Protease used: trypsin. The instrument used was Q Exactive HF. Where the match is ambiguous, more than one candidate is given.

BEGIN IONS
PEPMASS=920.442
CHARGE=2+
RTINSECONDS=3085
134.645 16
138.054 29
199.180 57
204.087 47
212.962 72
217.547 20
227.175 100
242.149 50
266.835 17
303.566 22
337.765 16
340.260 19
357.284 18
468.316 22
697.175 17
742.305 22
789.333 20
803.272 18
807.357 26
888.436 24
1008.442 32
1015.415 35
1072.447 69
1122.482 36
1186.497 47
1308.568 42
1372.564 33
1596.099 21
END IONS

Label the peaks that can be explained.
mz,ion
199.180,a(2)
227.175,b(2)
242.149,internal-IQ
340.260,b(3)
468.316,b(4)
742.305,y(12)-NH3^2
789.333,y(6)
807.357,y(13)^2
888.436,precursor-CH4SO^2
1008.442,y(9)-CH4SO
1015.415,y(8)
1072.447,y(9)
1122.482,y(10)-CH4SO
1186.497,y(10)
1308.568,y(11)-CH4SO
1372.564,y(11)

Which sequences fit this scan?
* LIIQWNGPESNHM(+15.99)ER (very high, 99%)

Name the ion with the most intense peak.
That's b(2) at m/z 227.175, in other words the first 2 residues (LI), charge 1+.

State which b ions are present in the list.
b2, b3 and b4.